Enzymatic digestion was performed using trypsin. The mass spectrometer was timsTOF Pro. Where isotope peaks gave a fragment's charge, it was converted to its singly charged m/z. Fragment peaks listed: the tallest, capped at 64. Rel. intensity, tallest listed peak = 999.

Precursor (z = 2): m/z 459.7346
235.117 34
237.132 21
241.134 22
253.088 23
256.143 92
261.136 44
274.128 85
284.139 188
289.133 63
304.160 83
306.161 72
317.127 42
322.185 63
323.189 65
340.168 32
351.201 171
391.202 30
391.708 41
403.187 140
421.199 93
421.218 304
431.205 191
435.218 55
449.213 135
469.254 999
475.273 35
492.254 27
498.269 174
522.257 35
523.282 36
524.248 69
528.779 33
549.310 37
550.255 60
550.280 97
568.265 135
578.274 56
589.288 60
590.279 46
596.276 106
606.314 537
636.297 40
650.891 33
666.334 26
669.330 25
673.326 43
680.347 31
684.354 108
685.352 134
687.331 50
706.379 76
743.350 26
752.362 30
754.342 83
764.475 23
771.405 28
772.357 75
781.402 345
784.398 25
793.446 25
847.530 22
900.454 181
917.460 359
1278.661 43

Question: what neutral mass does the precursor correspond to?
917.455 Da. Working: subtract the proton mass 1.00728 from the m/z, then multiply by 2.

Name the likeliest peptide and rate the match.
{"HPWFFGK": 0.98}

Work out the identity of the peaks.
351.201  y3
498.269  y4
684.354  y5
781.402  y6
391.202  y6²⁺
235.117  b2
421.199  b3
568.265  b4
772.357  b6
403.187  b3-H2O
550.255  b4-H2O
754.342  b6-H2O
431.205  internal PWF
578.274  internal PWFF

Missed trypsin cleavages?
No, none.

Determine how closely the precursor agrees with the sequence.
The deviation from the calculated m/z of 459.7347 is -0.2 ppm.